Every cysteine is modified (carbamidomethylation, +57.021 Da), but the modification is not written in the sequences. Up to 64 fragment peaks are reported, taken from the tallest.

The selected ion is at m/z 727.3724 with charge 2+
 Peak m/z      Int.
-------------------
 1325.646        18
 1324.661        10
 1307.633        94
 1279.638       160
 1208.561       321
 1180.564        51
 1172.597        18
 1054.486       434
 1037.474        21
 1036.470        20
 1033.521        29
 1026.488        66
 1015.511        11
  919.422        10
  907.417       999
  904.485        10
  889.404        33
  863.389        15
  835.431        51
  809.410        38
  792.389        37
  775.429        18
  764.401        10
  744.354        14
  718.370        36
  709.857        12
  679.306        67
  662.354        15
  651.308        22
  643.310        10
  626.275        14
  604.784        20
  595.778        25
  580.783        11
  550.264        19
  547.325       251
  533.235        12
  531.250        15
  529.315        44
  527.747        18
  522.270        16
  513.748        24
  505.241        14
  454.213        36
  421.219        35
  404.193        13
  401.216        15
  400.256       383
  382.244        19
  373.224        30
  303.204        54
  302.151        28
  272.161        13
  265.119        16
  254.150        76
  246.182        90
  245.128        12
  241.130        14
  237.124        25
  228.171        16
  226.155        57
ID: no confident match

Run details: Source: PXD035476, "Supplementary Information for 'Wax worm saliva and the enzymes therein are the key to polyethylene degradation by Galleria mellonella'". Sample organism: Galleria mellonella. Sample details: material: saliva; time: larva; medium: beeswax. Digestion protease: trypsin. Instrument: Q Exactive HF.